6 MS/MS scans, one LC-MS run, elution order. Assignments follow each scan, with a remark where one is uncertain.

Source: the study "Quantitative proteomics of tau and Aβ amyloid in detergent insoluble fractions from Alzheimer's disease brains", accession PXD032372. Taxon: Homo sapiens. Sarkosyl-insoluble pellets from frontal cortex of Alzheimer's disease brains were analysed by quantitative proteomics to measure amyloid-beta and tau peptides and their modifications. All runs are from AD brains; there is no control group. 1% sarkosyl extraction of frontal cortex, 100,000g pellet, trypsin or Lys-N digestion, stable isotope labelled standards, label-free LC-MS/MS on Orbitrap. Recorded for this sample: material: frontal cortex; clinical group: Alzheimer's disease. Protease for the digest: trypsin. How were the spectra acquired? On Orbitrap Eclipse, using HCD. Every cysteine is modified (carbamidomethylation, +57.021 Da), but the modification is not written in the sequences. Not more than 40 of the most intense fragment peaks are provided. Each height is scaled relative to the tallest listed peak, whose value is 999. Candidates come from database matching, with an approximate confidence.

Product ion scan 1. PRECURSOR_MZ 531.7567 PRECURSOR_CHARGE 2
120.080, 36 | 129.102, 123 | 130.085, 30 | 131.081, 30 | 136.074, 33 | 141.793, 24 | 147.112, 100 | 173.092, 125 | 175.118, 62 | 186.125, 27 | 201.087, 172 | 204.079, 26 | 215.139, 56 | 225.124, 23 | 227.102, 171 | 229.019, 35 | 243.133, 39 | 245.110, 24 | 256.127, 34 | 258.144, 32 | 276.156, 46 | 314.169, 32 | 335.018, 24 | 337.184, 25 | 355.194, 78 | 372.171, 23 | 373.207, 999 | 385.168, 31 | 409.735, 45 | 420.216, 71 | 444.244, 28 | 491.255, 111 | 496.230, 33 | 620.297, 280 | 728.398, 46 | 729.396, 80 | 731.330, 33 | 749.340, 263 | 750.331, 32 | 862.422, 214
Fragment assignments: y(1) +R (175.118), y(4) +SSA (420.216), y(5) +A (491.255), y(6) +E (620.297), y(7) +E (749.340), y(8) +L (862.422), y(9)(2+) +Q[+0.9840] (496.230), b(2) +AQ[+0.9840] (201.087), b(3) +L (314.169), y(7)-18 (731.330), a(2) (173.092)
Rank 1: AQ[+0.9840]LEEASSAR [high, 98%]
Error: -0.1 ppm
Cleavages seen: 7 of 9
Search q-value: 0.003
Source protein: Alpha-internexin (INA, Q16352)
Measured neutral mass: 1061.499 Da

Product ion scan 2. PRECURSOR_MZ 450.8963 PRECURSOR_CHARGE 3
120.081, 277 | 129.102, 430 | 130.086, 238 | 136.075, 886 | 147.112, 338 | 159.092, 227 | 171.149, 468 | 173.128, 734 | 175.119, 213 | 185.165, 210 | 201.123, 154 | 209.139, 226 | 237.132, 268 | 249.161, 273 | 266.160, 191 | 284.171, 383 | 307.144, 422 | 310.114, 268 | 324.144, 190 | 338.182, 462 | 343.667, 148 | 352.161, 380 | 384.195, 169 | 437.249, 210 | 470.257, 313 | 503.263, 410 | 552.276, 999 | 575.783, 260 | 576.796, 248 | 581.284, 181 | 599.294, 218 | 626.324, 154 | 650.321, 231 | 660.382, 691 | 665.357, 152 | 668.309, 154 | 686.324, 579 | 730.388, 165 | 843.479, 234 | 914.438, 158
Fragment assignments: y(1) +K (147.112), y(2) +H (284.171), y(3) +W (470.257), y(4) +E (599.294), y(5) +S (686.324), y(5)(2+) (343.667), y(7) +DI (914.438), y(9)(2+) +HV (575.783), b(2) +SL (201.123), b(3) +H (338.182), b(4) +V (437.249), b(5) +D (552.276), b(6) +I (665.357), y(1)-18 (129.102), y(1)-17 (130.086), y(2)-18 (266.160), y(4)-18 (581.284), y(5)-18 (668.309), a(2) (173.128), HV-28 internal (209.139), HV internal (237.132), WH internal (324.144), HVD internal (352.161), imm(W) (159.092)
Rank 1: SLHVDISEWHK [high, 99%]
Error: -4.2 ppm
Cleavages seen: 9 of 10
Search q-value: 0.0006
Source protein: Dihydropyrimidinase-related protein 2 (DPYSL2, Q16555)
Measured neutral mass: 1349.667 Da
Peptide ends: one end was not made by the enzyme

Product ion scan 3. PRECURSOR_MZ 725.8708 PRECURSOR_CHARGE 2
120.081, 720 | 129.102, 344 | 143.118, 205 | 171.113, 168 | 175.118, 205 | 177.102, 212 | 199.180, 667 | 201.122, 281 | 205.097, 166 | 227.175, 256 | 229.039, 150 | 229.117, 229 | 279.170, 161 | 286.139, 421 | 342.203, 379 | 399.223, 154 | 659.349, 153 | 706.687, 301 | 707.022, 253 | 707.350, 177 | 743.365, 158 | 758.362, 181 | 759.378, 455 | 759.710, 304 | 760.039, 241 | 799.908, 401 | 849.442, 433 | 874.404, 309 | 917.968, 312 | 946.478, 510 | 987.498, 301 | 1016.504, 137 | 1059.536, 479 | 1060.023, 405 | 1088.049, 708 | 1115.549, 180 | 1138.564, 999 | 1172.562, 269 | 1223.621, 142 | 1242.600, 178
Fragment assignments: y(2) +FL (279.170), b(8) (874.404), b(9) +L (987.498), b(10) +Q (1115.549), b(11) +G (1172.562), imm(F) (120.081)
Rank 1: KLADQCTGLQGFL [medium, 75%]
Measured neutral mass: 1449.727 Da

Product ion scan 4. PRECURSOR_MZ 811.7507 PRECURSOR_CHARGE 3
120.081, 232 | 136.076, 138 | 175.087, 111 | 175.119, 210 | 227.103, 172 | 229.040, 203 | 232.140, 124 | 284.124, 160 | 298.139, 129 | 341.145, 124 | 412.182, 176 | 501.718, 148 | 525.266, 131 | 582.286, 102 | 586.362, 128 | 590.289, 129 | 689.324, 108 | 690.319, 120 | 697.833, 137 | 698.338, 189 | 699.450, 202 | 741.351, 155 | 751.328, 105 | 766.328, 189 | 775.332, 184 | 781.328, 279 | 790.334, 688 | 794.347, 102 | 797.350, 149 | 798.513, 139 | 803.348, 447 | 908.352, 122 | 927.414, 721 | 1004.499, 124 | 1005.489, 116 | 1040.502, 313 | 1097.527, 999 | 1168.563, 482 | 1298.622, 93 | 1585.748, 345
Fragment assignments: y(1) +R (175.119), y(2) +G (232.140), y(5) +QLL (586.362), y(6) +L (699.450), y(7) +V (798.513), b(9) (1004.499), imm(F) (120.081), imm(Y) (136.076)
Rank 1: GETVFHYAVQGDNSQVLQLLGR selected as M+2 [fairly high, 90%]
Cleavages seen: 6 of 21
Source protein: 85/88 kDa calcium-independent phospholipase A2 (PLA2G6, O60733)
Measured neutral mass: 2432.230 Da (M+2 peak)

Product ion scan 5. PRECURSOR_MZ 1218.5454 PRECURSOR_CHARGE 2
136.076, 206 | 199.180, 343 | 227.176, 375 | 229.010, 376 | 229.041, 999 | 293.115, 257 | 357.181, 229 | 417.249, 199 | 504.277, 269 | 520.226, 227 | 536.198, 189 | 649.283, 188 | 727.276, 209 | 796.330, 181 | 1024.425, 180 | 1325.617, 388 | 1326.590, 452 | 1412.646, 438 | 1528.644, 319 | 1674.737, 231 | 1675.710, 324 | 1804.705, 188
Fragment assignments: y(4) (417.249), y(5) +S (504.277), y(11) (1325.617), y(12) +S (1412.646), y(14) +FD (1674.737), b(2) +IL (227.176), a(2) (199.180), LAGD internal (357.181), imm(Y) (136.076)
Rank 1: ILAGDYEFDSPYW[+31.9898]DDISQAAK [very low, 35%]
Measured neutral mass: 2435.076 Da

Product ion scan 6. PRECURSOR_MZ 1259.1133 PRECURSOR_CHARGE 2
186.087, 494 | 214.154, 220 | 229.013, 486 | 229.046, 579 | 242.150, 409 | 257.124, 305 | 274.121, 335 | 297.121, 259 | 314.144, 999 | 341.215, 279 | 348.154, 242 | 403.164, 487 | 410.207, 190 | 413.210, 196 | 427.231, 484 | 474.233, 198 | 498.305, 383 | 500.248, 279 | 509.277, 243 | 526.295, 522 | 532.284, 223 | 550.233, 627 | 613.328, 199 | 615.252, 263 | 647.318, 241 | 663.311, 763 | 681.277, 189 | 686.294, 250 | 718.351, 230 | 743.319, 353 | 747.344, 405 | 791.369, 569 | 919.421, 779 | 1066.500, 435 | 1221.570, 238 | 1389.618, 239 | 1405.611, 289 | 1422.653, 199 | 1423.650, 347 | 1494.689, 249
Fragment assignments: b(3) +MAA (274.121), b(4) +E (403.164), b(5) +F (550.233), b(6) +I (663.311), b(7) +Q (791.369), b(8) +Q (919.421), b(9) +F (1066.500), b(12) +NNQ (1422.653), b(12)-17 (1405.611), NQA internal (314.144), QLV internal (341.215), AEF internal (348.154), VGQQ internal (413.210), GQQL internal (427.231)
Rank 1: MAAEFIQQFNNQAFSVGQQLVF [fairly high, 90%]
Error: -1.5 ppm
Cleavages seen: 8 of 21
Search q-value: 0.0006
Source protein: Vesicle-fusing ATPase (NSF, P46459)
Measured neutral mass: 2516.212 Da
Peptide ends: one end was not made by the enzyme